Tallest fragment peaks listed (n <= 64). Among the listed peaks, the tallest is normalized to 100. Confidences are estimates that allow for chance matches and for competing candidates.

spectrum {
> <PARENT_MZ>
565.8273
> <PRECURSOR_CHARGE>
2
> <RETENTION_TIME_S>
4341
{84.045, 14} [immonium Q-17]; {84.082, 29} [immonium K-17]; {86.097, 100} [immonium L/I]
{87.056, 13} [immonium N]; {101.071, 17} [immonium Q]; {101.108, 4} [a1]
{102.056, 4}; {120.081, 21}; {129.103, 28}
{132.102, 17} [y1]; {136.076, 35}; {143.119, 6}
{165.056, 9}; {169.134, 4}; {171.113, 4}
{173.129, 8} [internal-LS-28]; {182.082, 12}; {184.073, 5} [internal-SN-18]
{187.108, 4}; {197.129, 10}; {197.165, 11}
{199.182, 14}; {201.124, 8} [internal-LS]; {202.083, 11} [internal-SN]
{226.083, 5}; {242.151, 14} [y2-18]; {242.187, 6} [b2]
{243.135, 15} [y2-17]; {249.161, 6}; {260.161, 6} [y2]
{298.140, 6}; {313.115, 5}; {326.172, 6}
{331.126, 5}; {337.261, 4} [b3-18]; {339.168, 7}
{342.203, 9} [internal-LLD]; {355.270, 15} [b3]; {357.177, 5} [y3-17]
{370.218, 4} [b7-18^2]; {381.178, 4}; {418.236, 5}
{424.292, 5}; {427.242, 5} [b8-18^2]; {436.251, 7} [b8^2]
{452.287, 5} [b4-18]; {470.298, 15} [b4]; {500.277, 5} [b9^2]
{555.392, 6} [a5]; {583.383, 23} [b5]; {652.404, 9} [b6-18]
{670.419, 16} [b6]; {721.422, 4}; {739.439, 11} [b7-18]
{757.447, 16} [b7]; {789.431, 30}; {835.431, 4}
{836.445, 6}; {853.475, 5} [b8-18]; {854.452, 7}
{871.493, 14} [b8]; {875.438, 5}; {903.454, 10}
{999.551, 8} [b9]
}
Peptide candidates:
  KLLDLSSNQL 99%
Modified residues: none
Chemical formula: C49H87N13O17
Error: +5.1 ppm
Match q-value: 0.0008
Source protein: Tubulin-specific chaperone E (TBCE, Q15813)
Organism: Homo sapiens
Observed mass: 1129.640 Da
Order not shown by the fragments: K1-L2

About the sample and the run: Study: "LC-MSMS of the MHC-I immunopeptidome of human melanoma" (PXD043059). The sample analysed here came from Homo sapiens. Recorded for this sample: extract: MHC class I immunoprecipitated peptides. No digest: the peptides were measured without adding a protease. The instrument was orbitrap.